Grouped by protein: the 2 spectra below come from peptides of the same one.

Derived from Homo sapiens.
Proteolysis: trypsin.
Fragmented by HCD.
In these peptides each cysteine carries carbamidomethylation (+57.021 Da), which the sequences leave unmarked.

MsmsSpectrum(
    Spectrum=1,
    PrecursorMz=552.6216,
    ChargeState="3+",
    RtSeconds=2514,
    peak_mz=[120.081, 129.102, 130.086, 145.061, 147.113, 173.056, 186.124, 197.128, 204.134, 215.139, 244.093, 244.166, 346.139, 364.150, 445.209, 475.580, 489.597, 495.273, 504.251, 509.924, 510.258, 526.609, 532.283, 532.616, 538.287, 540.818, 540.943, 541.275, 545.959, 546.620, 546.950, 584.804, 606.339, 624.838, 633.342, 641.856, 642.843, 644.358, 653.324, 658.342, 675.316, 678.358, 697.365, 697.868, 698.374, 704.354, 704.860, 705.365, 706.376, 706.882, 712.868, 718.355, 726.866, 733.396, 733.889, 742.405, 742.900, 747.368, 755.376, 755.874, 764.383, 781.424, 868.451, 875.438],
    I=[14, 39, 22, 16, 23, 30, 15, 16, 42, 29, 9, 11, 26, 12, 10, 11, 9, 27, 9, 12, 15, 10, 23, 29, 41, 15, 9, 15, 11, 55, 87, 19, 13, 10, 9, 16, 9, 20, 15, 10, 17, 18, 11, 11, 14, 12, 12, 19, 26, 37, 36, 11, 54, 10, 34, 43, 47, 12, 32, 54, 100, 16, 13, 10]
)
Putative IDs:
1) (+43.01)-EAFRQLSHRFHGK (high)
Identified fragments:
147.113 y1
204.134 y2
644.358 y5
781.424 y6
868.451 y7
706.882 y11^2
742.405 y12^2
495.273 y12^3
173.056 b1
244.093 b2
675.316 b5
875.438 b7
584.804 b9^2
658.342 b10^2
726.866 b11^2
755.376 b12^2
129.102 y1-H2O
130.086 y1-NH3
186.124 y2-H2O
624.838 y10-NH3^2
698.374 y11-NH3^2
733.396 y12-H2O^2
733.889 y12-NH3^2
718.355 b11-NH3^2
145.061 a1
546.620 p-H2O^3
546.950 p-NH3^3
120.081 imm. F
742.900 y12^2 13C
755.874 b12^2 13C

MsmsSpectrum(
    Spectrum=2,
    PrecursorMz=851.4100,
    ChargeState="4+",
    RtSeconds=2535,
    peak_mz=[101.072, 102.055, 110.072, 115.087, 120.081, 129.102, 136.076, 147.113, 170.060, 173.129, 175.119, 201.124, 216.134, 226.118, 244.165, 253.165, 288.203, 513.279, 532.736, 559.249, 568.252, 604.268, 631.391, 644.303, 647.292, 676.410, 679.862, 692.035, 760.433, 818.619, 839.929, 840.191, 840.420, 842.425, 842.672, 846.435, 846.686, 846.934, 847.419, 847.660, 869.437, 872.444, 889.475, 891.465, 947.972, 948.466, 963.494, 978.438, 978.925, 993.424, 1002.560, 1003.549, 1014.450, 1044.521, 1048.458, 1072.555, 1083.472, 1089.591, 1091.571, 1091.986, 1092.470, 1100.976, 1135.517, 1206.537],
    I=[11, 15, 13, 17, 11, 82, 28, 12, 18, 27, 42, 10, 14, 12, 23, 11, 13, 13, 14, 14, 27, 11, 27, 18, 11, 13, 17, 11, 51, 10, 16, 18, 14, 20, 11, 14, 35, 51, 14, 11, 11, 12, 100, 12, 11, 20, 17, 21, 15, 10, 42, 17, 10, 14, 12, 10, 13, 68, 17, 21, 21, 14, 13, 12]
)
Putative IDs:
1) EKRDDGYEAAASSKTSSGDASSLSIEETNKLR (high)
Identified fragments:
175.119 y1
288.203 y2
631.391 y5
760.433 y6
889.475 y7
1002.560 y8
1089.591 y9
947.972 y18^2
644.303 b5
993.424 b8
532.736 b9^2
1135.517 b10
568.252 b10^2
1206.537 b11
647.292 b12^2
978.438 b19^2
1100.976 b22^2
872.444 y7-NH3
1072.555 y9-NH3
679.862 y12-H2O^2
559.249 b10-H2O^2
1048.458 b21-H2O^2
1091.986 b22-H2O^2
1092.470 b22-NH3^2
102.055 a1
173.129 internal-SL-CO
201.124 internal-SL
216.134 internal-SK
136.076 imm. Y
948.466 y18^2 13C

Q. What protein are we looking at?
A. U4/U6.U5 tri-snRNP-associated protein 1 (SART1, O43290).

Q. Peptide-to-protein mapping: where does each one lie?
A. EKRDDGYEAAASSKTSSGDASSLSIEETNKLR (96-127), EAFRQLSHRFHGK (724-736).

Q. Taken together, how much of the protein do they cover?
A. The covered part amounts to 45 of 800 residues (6%).